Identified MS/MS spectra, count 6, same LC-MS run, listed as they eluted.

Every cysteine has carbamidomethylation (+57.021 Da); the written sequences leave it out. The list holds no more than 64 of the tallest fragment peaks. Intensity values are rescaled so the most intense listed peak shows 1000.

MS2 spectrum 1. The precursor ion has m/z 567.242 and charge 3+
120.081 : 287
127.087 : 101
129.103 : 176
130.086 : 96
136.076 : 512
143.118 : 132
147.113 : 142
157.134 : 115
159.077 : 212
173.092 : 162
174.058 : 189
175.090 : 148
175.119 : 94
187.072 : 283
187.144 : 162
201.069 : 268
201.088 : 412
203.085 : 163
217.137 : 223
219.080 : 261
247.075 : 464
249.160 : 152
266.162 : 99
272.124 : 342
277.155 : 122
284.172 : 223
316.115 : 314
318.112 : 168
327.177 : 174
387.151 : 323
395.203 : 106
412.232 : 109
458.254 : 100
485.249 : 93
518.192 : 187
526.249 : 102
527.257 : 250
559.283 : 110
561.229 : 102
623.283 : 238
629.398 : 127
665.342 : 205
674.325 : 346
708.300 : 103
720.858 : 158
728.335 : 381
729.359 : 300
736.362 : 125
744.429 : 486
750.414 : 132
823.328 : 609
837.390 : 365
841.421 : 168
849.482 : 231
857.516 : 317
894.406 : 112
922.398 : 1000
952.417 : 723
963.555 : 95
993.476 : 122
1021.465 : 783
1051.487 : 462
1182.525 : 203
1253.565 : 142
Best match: MDAEAMVDYFDQHK, 99%
Ion assignments:
  120.081 immonium F
  129.103 y1-H2O
  130.086 y1-NH3
  136.076 immonium Y
  147.113 y1
  219.080 a2
  247.075 b2
  266.162 y2-H2O
  272.124 internal-AEA
  284.172 y2
  316.115 internal-DAE
  318.112 b3
  387.151 internal-DAEA
  395.203 y3-NH3
  412.232 y3
  518.192 b5
  526.249 y8 2+
  527.257 y4
  674.325 y5
  837.390 y6
  952.417 y7
  1051.487 y8
  1182.525 y9
  1253.565 y10

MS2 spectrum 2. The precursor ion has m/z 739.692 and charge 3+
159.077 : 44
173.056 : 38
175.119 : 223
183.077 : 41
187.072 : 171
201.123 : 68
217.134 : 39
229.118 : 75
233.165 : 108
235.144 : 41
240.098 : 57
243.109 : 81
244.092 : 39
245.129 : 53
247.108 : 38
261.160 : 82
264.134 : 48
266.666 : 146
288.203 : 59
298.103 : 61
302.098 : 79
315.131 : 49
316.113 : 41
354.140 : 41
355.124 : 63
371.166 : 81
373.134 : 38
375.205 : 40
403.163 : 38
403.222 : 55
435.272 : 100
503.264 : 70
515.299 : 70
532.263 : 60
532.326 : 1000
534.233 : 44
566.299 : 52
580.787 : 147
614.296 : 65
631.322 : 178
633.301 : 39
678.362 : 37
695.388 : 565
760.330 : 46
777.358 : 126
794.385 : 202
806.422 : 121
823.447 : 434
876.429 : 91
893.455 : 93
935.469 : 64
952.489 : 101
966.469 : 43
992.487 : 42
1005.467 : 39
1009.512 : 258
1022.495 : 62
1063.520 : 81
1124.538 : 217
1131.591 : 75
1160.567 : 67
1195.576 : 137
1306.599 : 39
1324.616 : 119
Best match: FLNQQYVEADGEQYPFIR, 99%
Ion assignments:
  159.077 internal-AD-CO
  173.056 internal-DG
  175.119 y1
  187.072 internal-AD
  201.123 internal-VE-CO
  217.134 internal-PF-CO
  229.118 internal-VE
  233.165 a2
  243.109 internal-NQ
  244.092 internal-ADG
  245.129 internal-PF
  261.160 b2
  266.666 y4 2+
  288.203 y2
  298.103 internal-EAD-H2O
  302.098 internal-DGE
  315.131 internal-GEQ
  316.113 internal-EAD
  371.166 internal-NQQ
  373.134 internal-EADG
  375.205 b3
  435.272 y3
  503.264 b4
  515.299 y4-NH3
  532.326 y4
  534.233 internal-NQQY
  614.296 b5-NH3
  631.322 b5
  678.362 y5-NH3
  695.388 y5
  777.358 b6-NH3
  794.385 b6
  806.422 y6-NH3
  823.447 y6
  876.429 b7-NH3
  893.455 b7
  935.469 y7-NH3
  952.489 y7
  992.487 y8-NH3
  1005.467 b8-NH3
  1009.512 y8
  1022.495 b8
  1124.538 y9
  1195.576 y10
  1306.599 y11-H2O
  1324.616 y11

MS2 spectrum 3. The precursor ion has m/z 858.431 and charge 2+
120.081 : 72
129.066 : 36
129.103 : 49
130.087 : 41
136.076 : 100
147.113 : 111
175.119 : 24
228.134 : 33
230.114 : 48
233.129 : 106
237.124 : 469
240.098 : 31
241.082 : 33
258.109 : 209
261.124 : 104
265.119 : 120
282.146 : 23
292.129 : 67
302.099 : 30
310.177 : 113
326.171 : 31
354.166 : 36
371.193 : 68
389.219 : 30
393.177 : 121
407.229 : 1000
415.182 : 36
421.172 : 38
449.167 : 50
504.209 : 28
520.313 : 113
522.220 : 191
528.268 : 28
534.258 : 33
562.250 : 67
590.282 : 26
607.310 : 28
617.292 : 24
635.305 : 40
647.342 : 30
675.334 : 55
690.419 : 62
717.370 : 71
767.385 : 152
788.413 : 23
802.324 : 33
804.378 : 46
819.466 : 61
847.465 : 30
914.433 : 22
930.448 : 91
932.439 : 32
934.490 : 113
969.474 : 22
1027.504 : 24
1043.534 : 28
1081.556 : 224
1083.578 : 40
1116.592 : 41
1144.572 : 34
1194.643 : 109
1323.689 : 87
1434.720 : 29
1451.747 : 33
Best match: TYQEIFDEGLIPYK, 99%
Ion assignments:
  120.081 immonium F
  129.103 y1-H2O
  130.087 y1-NH3
  136.076 immonium Y
  147.113 y1
  230.114 internal-QE-CO
  233.129 internal-PY-CO
  237.124 a2
  240.098 internal-QE-H2O
  258.109 internal-QE
  261.124 internal-PY
  265.119 b2
  292.129 internal-YQ
  302.099 internal-DEG
  310.177 y2
  371.193 internal-QEI
  389.219 y3-H2O
  393.177 b3
  407.229 y3
  415.182 internal-DEGL
  421.172 internal-YQE
  449.167 internal-FDEG
  504.209 b4-H2O
  520.313 y4
  522.220 b4
  534.258 internal-YQEI
  607.310 a5
  617.292 b5-H2O
  635.305 b5
  690.419 y6
  717.370 y12-H2O 2+
  819.466 y7
  934.490 y8
  1081.556 y9
  1194.643 y10
  1323.689 y11
  1434.720 y12-NH3
  1451.747 y12

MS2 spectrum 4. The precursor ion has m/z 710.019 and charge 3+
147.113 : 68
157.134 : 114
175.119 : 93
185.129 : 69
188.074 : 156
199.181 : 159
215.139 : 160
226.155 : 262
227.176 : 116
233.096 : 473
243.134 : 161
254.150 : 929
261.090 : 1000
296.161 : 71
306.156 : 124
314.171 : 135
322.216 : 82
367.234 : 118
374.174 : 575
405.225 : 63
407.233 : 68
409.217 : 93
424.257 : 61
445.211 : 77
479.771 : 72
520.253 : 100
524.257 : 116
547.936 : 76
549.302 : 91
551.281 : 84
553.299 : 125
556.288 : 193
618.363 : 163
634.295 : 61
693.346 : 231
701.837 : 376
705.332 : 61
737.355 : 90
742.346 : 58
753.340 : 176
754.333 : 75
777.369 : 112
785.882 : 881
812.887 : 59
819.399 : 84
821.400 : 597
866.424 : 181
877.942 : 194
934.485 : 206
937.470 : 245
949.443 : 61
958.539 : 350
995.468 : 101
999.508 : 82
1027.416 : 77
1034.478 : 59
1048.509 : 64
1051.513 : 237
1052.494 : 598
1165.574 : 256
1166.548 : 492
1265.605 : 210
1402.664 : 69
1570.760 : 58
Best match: MELIAPAHVDNPFHFSFR, 99%
Ion assignments:
  157.134 internal-IA-CO
  175.119 y1
  185.129 internal-IA
  199.181 internal-LI-CO
  215.139 internal-EL-CO
  227.176 internal-LI
  233.096 a2
  243.134 internal-EL
  261.090 b2
  306.156 internal-PAH
  374.174 b3
  405.225 internal-PAHV
  409.217 y3
  520.253 internal-PAHVD
  556.288 y4
  634.295 internal-PAHVDN
  693.346 y5
  701.837 y11 2+
  737.355 y12 2+
  777.369 y13-NH3 2+
  785.882 y13 2+
  812.887 y14-NH3 2+
  821.400 y14 2+
  877.942 y15 2+
  934.485 y16 2+
  937.470 y7
  1034.478 y8-NH3
  1051.513 y8
  1166.548 y9
  1265.605 y10
  1402.664 y11
  1570.760 y13

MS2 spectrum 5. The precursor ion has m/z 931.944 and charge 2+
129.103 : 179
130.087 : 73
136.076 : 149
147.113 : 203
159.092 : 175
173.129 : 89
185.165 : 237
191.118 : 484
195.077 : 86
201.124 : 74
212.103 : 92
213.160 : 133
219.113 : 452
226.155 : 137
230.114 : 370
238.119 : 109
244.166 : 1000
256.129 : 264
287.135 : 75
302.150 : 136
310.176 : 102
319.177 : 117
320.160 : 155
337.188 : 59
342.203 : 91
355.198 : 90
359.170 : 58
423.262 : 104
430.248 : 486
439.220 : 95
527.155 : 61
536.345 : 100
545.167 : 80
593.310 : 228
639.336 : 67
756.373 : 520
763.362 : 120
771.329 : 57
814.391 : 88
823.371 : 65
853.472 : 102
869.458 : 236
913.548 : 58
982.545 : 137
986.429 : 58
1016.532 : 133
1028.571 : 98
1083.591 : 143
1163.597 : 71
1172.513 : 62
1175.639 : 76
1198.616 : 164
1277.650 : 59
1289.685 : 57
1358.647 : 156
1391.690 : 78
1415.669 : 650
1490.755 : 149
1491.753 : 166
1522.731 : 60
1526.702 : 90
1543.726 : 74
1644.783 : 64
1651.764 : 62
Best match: AFTQGCDTLIYYWPK, 99%
Ion assignments:
  129.103 y1-H2O
  130.087 y1-NH3
  136.076 immonium Y
  147.113 y1
  159.092 immonium W
  191.118 a2
  212.103 internal-TQ-H2O
  219.113 b2
  226.155 y2-H2O
  230.114 internal-TQ
  244.166 y2
  287.135 internal-TQG
  302.150 b3-H2O
  320.160 b3
  430.248 y3
  593.310 y4
  756.373 y5
  763.362 y12-H2O 2+
  869.458 y6
  982.545 y7
  1083.591 y8
  1198.616 y9
  1358.647 y10
  1415.669 y11
  1526.702 y12-NH3
  1543.726 y12
  1644.783 y13

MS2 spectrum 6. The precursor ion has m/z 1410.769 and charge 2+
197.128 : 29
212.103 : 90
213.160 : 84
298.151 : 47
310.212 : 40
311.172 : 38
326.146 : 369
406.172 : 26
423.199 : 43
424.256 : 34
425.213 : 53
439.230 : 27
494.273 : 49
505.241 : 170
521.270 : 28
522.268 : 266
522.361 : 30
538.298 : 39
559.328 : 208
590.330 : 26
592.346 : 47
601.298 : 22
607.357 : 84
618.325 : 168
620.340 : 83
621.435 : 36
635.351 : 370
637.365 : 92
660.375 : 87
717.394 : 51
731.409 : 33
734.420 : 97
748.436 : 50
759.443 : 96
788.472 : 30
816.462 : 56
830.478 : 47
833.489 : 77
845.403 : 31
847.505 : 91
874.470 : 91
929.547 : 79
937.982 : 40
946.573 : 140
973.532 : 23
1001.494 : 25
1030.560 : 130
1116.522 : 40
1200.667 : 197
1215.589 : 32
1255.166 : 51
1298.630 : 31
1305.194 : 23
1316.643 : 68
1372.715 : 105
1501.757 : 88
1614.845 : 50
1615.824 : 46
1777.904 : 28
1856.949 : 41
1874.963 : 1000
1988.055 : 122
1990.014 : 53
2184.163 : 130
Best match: LVVPNNPVIPYIEGDGIGVDVTPAMLK, 99%
Ion assignments:
  197.128 internal-VP
  212.103 internal-PN
  213.160 b2
  310.212 internal-PVI
  311.172 internal-VPN
  326.146 internal-PNN
  423.199 internal-PNNP
  424.256 internal-NPVI
  425.213 internal-VPNN
  522.268 internal-PNNPV
  559.328 y5
  620.340 b6-NH3
  635.351 internal-PNNPVI
  637.365 b6
  660.375 y6
  717.394 b7-NH3
  734.420 b7
  759.443 y7
  816.462 b8-NH3
  833.489 b8
  874.470 y8
  929.547 b9-NH3
  937.982 y18 2+
  946.573 b9
  973.532 y9
  1030.560 y10
  1200.667 y12
  1255.166 y24 2+
  1372.715 y14
  1501.757 y15
  1614.845 y16
  1615.824 y16 M+1
  1777.904 y17
  1856.949 y18-H2O
  1874.963 y18
  1988.055 y19
  2184.163 y21

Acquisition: Material from Photorhabdus laumondii was analysed. The proteins were cleaved with trypsin. The instrument in this experiment was Q Exactive.